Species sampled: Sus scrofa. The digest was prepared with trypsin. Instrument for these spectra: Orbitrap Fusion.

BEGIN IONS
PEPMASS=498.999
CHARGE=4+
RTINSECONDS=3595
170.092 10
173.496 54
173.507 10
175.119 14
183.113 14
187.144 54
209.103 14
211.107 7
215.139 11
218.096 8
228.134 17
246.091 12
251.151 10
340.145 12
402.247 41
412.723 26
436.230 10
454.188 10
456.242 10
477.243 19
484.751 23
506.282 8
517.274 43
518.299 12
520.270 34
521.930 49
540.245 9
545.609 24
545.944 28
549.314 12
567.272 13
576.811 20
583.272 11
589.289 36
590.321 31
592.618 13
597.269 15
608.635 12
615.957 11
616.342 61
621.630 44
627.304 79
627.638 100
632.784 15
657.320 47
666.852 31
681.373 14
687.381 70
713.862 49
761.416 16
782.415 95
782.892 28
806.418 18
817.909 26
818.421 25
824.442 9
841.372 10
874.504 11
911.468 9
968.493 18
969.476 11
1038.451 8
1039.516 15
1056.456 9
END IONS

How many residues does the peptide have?
The peptide has 19 residues.

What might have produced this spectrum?
INMAHLC(cm)IAGSHAVN(deam)GVAR (prob. 99%)

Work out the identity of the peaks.
y1 (175.119); int AH (209.103); b2-17 (211.107); int NM-28 (218.096); b2 (228.134); int NM (246.091); int HL (251.151); int MAH (340.145); y4 (402.247); y8^2 (412.723); int NMAH (454.188); y9^2 (456.242); y10^2 (484.751); y5 (517.274); y11^2 (520.270); y15^3 (521.930); y16^3 (545.609); y16^3 13C (545.944); b5 (567.272); y12^2 (576.811); y17^3 (589.289); y6 (616.342); y18^3 (627.304); y18^3 13C (627.638); y13^2 (657.320); y7 (687.381); y14^2 (713.862); y16^2 (817.909); y8 (824.442); b7 (841.372); y9 (911.468); y10 (968.493)

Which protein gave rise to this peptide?
Glycogen phosphorylase, muscle form (PYGM, P00489, Oryctolagus cuniculus), residues 440 to 458; the same sequence is also encoded elsewhere (other genes: 11).

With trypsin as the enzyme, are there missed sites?
No missed sites.

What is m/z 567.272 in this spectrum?
m/z 567.272 is due to b5, that is, the first 5 residues (INMAH), charge 1+.

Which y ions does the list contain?
y1, y4, y5, y6, y7, y8, y9, y10, y11, y12, y13, y14, y15, y16, y17 and y18.